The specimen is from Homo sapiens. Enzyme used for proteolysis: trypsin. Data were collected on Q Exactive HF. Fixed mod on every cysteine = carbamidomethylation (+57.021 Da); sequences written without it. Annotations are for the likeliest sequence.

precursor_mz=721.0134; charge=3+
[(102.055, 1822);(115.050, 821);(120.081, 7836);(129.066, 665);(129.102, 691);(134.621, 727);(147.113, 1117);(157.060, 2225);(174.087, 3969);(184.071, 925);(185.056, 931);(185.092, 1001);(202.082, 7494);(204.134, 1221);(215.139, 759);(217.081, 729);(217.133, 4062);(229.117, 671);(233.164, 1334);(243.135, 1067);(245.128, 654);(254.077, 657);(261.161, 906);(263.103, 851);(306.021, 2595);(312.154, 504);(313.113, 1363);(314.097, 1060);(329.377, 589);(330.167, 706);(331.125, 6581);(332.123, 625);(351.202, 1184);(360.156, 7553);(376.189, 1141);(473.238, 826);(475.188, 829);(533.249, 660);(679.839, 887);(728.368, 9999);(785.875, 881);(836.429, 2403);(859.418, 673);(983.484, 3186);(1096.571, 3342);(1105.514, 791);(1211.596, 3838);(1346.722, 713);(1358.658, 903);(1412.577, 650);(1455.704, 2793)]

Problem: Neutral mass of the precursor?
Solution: Neutral mass: 2160.018 Da; formula: (m/z − 1.00728) × 3.

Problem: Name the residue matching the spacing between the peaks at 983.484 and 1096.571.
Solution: Gap 113.087: leucine or isoleucine (L/I), residue mass 113.084.

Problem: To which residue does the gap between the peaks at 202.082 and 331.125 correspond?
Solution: Delta = 129.043; match: glutamate (E) (residue mass 129.043).

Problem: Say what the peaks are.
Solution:
- 147.11: y1 +K
- 204.13: y2 +G
- 351.20: y3 +F
- 836.43: y7
- 983.48: y8 +F
- 1096.57: y9 +L
- 1211.60: y10 +D
- 1358.66: y11 +F
- 679.84: y11^2
- 1455.70: y12 +P
- 728.37: y12^2
- 785.88: y13^2 +D
- 859.42: y14^2 +F
- 202.08: b2 +NS
- 331.13: b3 +E
- 129.10: y1-H2O
- 184.07: b2-H2O
- 185.06: b2-NH3
- 313.11: b3-H2O
- 314.10: b3-NH3
- 174.09: a2
- 215.14: internal EL-CO
- 217.08: internal SE
- 217.13: internal PF-CO
- 229.12: internal DL
- 233.16: internal LF-CO
- 243.14: internal EL
- 245.13: internal PF
- 261.16: internal LF
- 263.10: internal FD
- 312.15: internal SEL-H2O
- 330.17: internal SEL
- 360.16: internal FDP
- 376.19: internal LFD
- 473.24: internal LFDP
- 102.06: immonium E
- 120.08: immonium F

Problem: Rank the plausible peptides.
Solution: NSELFDPFDLFDVRDFGK (99%)

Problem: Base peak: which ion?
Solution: The peak at m/z 728.368 comes from y12^2, that is, the last 12 residues (PFDLFDVRDFGK), charge 2+.

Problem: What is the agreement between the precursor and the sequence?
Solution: The error is +0.9 ppm, given a calculated m/z of 721.0127.

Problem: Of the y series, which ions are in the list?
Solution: y1, y2, y3, y7, y8, y9, y10, y11, y12, y13 and y14.

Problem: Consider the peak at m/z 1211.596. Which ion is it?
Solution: The m/z 1211.596 peak is y10, meaning the last 10 residues (DLFDVRDFGK), charge 1+.